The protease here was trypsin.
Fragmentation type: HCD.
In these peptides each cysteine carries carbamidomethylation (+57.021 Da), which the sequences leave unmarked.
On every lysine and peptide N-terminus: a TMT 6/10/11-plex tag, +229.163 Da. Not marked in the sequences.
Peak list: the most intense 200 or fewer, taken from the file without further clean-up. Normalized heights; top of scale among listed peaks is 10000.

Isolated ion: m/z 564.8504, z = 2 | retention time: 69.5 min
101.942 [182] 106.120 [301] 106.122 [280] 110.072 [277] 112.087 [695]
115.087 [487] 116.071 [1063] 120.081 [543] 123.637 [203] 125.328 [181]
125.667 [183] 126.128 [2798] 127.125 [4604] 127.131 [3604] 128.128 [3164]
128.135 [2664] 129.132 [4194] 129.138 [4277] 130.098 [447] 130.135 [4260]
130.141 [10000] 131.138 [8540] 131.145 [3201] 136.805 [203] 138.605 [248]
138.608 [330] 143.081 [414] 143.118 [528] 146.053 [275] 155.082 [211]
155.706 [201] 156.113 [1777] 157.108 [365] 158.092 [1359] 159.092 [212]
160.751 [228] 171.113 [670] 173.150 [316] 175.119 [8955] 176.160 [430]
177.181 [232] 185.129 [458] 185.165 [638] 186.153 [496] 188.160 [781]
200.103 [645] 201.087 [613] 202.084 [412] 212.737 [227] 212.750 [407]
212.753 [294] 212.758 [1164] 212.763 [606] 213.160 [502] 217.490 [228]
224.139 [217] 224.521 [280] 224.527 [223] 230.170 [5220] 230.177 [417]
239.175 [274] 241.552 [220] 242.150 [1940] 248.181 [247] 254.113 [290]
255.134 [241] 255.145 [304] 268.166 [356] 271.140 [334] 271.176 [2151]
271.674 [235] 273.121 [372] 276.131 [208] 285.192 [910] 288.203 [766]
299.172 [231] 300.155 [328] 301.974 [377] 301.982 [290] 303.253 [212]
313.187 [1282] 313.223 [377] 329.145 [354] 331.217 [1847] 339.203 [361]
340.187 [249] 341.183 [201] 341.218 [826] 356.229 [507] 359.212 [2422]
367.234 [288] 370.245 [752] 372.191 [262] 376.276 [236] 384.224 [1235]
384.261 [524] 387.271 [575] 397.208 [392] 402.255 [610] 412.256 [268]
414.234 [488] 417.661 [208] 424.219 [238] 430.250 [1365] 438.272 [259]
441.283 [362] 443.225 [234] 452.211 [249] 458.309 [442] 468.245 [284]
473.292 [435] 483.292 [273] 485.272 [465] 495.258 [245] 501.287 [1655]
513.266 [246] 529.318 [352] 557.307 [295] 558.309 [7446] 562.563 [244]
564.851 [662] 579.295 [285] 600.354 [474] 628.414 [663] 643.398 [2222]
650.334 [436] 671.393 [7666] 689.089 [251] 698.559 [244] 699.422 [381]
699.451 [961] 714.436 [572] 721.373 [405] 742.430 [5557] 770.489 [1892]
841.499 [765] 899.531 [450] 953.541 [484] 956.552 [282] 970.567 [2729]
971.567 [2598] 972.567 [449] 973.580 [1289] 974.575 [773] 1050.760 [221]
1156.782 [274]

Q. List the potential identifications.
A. EAAGLAVIR - secure

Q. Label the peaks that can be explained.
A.
175.119 y1
288.203 y2
387.271 y3
458.309 y4
628.414 y6
699.451 y7
770.489 y8
359.212 b1
430.250 b2
501.287 b3
558.309 b4
671.393 b5
742.430 b6
841.499 b7
157.108 y1-H2O
158.092 y1-NH3
271.176 y2-NH3
370.245 y3-NH3
441.283 y4-NH3
331.217 a1
402.255 a2
473.292 a3
643.398 a5
714.436 a6
564.851 precursor 2+
115.087 AA-CO internal
143.081 AA internal
143.118 GL-CO internal
171.113 GL internal
185.129 LA internal
185.165 VI-CO internal
200.103 AAG internal
213.160 VI internal
242.150 AGL internal
313.187 AAGL internal
341.218 GLAV internal
112.087 R-NH3 immonium
230.170 intact tag
126.128 tag reporter
127.125 tag reporter
127.131 tag reporter
128.128 tag reporter
128.135 tag reporter
129.132 tag reporter
129.138 tag reporter
130.135 tag reporter
130.141 tag reporter
131.138 tag reporter
131.145 tag reporter

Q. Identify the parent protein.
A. Nedd8-activating enzyme E1 regulatory subunit (APP-BP1, Q9VTE9), residues 379 to 387.

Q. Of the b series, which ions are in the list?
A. b1, b2, b3, b4, b5, b6 and b7.

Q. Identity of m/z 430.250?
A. m/z 430.250 = b2; the first 2 residues (EA), charge 1+.